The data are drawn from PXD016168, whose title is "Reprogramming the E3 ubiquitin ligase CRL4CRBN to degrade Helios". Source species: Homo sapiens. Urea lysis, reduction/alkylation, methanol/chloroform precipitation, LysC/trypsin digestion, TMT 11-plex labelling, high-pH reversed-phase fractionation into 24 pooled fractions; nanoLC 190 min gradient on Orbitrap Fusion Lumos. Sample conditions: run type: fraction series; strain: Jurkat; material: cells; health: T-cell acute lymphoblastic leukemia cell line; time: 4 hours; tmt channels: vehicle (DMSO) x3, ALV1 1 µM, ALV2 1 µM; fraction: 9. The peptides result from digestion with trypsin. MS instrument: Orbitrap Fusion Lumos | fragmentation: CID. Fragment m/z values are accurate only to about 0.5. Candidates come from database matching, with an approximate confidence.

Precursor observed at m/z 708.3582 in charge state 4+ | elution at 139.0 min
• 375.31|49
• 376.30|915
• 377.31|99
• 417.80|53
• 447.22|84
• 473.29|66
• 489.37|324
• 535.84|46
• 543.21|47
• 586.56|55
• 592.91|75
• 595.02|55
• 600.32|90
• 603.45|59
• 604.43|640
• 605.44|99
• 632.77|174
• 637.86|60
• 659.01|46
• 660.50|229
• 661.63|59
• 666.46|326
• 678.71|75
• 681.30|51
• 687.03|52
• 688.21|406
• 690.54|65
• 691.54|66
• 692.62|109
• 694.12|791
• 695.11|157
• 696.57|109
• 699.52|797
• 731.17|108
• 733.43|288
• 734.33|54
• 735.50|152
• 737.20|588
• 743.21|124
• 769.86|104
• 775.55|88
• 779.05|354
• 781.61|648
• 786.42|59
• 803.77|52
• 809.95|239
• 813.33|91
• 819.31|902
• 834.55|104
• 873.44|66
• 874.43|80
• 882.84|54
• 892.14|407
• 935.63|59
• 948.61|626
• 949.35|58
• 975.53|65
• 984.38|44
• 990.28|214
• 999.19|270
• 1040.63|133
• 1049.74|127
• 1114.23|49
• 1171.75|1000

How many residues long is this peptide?
23 residues long.

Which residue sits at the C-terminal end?
K = lysine.

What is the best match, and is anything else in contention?
  DTSNHFHVFVGDLSPEITTEDIK[TMT6plex], 0.99

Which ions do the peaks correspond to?
1171.75 (b21^2+) | 376.30 (y1) | 819.31 (b22^3+) | 781.61 (b21^3+) | 604.43 (y3) | 948.61 (b17^2+) | 892.14 (b16^2+) | 779.05 (b14^2+) | 666.46 (b18^3+) | 489.37 (y2) | 733.43 (y4) | 999.19 (b18^2+) | 990.28 (b18-18^2+) | 632.77 (b17^3+) | 735.50 (b13^2+) | 1040.63 (b19-18^2+) | 1049.74 (b19^2+) | 743.21 (b20^3+) | 834.55 (y5) | 769.86 (b14-18^2+) | 605.44 (y3 13C) | 377.31 (y1 13C) | 592.91 (b10^2+) | 873.44 (y14^2+) | 637.86 (y9^2+) | 935.63 (y6) | 734.33 (y4 13C) | 417.80 (y5^2+) | 1114.23 (b20^2+) | 543.21 (b9^2+)